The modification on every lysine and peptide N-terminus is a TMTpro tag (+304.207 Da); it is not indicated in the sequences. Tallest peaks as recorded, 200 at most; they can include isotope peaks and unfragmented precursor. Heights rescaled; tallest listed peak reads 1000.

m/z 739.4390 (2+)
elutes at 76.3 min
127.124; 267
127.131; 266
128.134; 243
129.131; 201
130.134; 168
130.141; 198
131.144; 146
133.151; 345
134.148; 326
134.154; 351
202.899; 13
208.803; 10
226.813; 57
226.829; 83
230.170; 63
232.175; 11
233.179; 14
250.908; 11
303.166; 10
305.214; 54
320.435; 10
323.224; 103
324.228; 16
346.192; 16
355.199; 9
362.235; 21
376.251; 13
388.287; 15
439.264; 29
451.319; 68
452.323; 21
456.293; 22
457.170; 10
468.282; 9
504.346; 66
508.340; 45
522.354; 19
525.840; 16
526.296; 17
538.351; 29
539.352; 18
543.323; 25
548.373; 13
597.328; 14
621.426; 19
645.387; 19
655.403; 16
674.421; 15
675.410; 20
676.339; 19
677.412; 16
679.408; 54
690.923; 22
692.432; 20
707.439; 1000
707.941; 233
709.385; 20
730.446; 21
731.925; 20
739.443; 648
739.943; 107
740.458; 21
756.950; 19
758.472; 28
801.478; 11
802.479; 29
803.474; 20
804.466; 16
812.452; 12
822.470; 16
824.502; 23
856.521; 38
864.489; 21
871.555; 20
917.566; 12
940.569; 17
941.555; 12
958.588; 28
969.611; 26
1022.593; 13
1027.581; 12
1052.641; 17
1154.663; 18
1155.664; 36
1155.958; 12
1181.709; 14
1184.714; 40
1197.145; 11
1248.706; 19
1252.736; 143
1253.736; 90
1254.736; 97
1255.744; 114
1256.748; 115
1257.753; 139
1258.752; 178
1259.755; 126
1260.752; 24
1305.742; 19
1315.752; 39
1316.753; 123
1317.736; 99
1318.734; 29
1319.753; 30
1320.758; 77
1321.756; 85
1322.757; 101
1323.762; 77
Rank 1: GM[Oxidation]ISILSPLAR
How sure: fairly confident
Formula: C59[13C]7H117N15[15N]2O18S
Theoretical neutral mass: 1476.8659 Da
Intensity explained: 61%
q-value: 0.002
Species: Bdellovibrio bacteriovorus
Measured neutral mass: 1476.863 Da
Order taken from the database: P8-R11
What each peak is: 127.124 = reporter | 127.131 = reporter | 128.134 = reporter | 129.131 = reporter | 130.134 = reporter | 130.141 = reporter | 131.144 = reporter | 133.151 = reporter | 134.148 = reporter | 134.154 = reporter | 305.214 = cleaved tag | 362.235 = b1 | 439.264 = y4-NH3 | 456.293 = y4 | 526.296 = y5-NH3 | 543.323 = y5 | 645.387 = b4-CH4SO | 707.439 = p-CH4SO^2+ | 707.941 = p-CH4SO^2+ isotope | 709.385 = b4 | 739.443 = p^2+ | 739.943 = p^2+ isotope | 758.472 = b5-CH4SO | 804.466 = b5-H2O | 822.470 = b5 | 856.521 = y8 | 871.555 = b6-CH4SO | 958.588 = b7-CH4SO | 969.611 = y9 | 1022.593 = b7 | 1052.641 = y10-CH4SO

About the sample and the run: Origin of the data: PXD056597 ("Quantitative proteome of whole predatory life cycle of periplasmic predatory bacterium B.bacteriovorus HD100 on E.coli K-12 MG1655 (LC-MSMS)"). Sample origin: Bdellovibrio bacteriovorus HD100. Recorded for this sample: strain: HD100 and K-12 MG1655; material: cell pellet; genotype: wild type; medium: Ca/HEPES buffer. Proteins were subjected to digestion with trypsin. Instrument for these spectra: Orbitrap Fusion Lumos.